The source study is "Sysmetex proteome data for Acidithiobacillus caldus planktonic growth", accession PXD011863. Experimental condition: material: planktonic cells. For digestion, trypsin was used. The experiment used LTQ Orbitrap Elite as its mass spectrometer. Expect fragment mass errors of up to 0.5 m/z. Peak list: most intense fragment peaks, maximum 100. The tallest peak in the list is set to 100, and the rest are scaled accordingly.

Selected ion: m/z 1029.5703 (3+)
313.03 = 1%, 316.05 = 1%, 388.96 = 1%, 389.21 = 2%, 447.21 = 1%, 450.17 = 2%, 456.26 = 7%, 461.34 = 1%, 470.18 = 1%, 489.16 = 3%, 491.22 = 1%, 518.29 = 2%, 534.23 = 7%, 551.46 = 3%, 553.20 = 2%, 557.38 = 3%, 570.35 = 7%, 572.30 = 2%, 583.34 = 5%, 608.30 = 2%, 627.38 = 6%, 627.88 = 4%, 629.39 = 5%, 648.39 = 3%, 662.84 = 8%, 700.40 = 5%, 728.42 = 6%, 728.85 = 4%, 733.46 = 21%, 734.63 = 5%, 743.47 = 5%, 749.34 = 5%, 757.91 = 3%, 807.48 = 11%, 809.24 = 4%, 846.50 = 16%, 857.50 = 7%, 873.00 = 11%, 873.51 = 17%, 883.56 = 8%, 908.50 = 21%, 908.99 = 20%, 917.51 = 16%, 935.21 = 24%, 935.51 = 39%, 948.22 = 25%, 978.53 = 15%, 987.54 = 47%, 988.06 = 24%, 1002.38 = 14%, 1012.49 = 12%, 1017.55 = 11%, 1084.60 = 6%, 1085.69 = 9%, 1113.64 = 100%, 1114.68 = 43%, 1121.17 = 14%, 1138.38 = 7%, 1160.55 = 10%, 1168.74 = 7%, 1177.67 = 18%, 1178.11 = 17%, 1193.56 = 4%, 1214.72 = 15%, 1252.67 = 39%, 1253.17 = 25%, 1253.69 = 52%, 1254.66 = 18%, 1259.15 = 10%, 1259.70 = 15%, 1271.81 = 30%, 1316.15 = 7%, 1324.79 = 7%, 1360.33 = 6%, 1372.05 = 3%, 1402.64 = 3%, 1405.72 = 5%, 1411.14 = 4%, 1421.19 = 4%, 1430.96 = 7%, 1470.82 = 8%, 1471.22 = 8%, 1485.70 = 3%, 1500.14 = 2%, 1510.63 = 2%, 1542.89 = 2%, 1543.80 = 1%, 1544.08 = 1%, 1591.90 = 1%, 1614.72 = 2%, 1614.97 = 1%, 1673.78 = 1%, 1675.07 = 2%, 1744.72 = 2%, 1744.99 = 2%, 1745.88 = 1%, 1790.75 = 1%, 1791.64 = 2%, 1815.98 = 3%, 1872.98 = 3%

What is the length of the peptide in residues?
A total of 29 residues.

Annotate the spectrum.
456.26,y4
570.35,y5
733.46,y6
846.50,y7
917.51,y8
1113.64,y10
557.38,y10++
1214.72,y11
1271.81,y12
1002.38,y19++
551.46,b5
1084.60,b10
1542.89,b14
807.48,b15++
1744.99,b16
873.00,b16++
1815.98,b17
908.50,b17++
1872.98,b18
987.54,b19++
1085.69,b21++
1121.17,b22++
1177.67,b23++
1259.15,b24++
1253.69,y12-H2O
1324.79,y13-H2O
728.42,y14-H2O++
978.53,b19-H2O++
1168.74,b23-H2O++
734.63,y6 isotope
1114.68,y10 isotope
1254.66,y12-H2O isotope
1543.80,b14 isotope
1745.88,b16 isotope

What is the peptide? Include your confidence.
KVPLISGFIEPDVFAMAGTPVAIYNPVLK
Confidence: 99%

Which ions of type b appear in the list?
b5, b10, b14, b15, b16, b17, b18, b19, b21, b22, b23 and b24.

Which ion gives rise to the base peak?
m/z 1113.64: y10, the last 10 residues (PVAIYNPVLK), charge 1+.